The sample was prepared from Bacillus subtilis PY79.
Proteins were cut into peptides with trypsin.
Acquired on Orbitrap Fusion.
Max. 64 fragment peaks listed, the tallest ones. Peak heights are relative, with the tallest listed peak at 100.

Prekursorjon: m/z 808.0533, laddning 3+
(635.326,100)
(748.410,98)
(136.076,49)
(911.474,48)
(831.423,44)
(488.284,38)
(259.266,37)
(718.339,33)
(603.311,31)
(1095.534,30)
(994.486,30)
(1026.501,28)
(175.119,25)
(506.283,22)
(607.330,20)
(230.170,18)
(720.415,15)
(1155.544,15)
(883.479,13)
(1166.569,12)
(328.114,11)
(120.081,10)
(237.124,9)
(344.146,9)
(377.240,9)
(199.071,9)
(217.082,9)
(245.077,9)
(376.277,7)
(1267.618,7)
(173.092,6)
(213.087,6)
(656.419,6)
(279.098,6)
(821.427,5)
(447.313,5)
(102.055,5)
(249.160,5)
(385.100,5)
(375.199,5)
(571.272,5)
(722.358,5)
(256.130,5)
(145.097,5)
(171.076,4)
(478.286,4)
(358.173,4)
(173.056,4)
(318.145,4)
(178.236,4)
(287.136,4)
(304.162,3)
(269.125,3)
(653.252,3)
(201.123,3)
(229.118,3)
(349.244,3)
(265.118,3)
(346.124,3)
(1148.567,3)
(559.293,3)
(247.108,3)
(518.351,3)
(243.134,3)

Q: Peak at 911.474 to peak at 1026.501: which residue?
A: The gap is 115.027, which matches asparagine (N) with deamidation, residue mass 115.027.

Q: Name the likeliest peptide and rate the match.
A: [TMT6plex]-FEELYN[Deamidated]ETATYIDDLAER - 99%

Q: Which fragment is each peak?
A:
102.055	imm E
120.081	imm F
136.076	imm Y
145.097	internal TA-CO
173.092	internal TA
175.119	y1
201.123	internal ID-CO
217.082	internal N[Deamidated]E-CO
229.118	internal ID
230.170	whole tag
237.124	internal TY-CO
243.134	internal EL
245.077	internal N[Deamidated]E
247.108	internal TY-H2O
265.118	internal TY
279.098	internal YN[Deamidated]
287.136	y2-NH3
304.162	y2
328.114	internal N[Deamidated]ET-H2O
344.146	internal IDD
346.124	internal N[Deamidated]ET
349.244	a1
358.173	y3-NH3
375.199	y3
377.240	b1
478.286	a2
488.284	y4
506.283	b2
603.311	y5
607.330	a3
635.326	b3
718.339	y6
720.415	a4
748.410	b4
831.423	y7
883.479	a5
911.474	b5
994.486	y8
1026.501	b6
1095.534	y9
1148.567	y10-H2O
1155.544	b7
1166.569	y10
1267.618	y11

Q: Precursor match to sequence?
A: Error -1.9 ppm vs. calculated m/z 808.0548.

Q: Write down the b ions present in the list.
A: b1, b2, b3, b4, b5, b6 and b7.

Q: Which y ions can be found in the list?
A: y1, y2, y3, y4, y5, y6, y7, y8, y9, y10 and y11.